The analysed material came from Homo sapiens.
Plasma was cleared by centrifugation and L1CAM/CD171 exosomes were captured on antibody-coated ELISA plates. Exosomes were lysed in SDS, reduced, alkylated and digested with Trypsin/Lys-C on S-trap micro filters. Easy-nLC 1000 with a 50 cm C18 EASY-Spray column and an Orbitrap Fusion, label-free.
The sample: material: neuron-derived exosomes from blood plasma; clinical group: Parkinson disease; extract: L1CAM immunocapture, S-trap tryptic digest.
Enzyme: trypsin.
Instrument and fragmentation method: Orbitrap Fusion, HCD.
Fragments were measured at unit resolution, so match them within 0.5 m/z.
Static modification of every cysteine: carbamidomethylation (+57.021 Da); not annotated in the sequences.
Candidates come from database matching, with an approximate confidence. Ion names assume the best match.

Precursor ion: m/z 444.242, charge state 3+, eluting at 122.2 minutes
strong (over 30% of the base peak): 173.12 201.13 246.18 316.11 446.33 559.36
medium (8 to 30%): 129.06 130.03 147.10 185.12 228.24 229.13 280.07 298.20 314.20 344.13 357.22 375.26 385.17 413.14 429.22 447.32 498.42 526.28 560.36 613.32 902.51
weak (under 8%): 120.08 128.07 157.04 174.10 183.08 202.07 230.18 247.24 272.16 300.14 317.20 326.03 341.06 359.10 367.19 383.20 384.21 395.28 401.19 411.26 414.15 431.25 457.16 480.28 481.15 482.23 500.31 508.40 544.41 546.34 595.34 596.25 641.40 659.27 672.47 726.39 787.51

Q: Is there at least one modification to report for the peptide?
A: Yes, list formylation on S6.

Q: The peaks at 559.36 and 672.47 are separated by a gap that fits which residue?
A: The residue matching the gap of 113.11 is leucine or isoleucine (L/I), residue mass 113.08.

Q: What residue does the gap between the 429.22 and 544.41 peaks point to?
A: The gap amounts to 115.19; the matching residue is aspartate (D) at residue mass 115.03.

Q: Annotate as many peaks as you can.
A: y1 +K = 147.10, y2 +V = 246.18, y3 +E = 375.26, y4 +A = 446.33, y5 +I = 559.36, y6 +I = 672.47, y7 +S(fo) = 787.51, y8 +D = 902.51, y9²⁺ +L = 508.40, b2 +SL = 201.13, b3 +D = 316.11, b4 +L = 429.22, b5 +D = 544.41, b6 +S(fo) = 659.27, y1-H2O = 129.06, y2-H2O = 228.24, y2-NH3 = 229.13, y3-H2O = 357.22, y11-H2O²⁺ = 613.32, b2-H2O = 183.08, b3-H2O = 298.20, b4-H2O = 411.26, b5-H2O = 526.28, a2 = 173.12, a4 = 401.19, y4 isotope = 447.32, y5 isotope = 560.36

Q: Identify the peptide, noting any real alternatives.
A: SLDLDS(fo)IIAEVK (prob. 90%)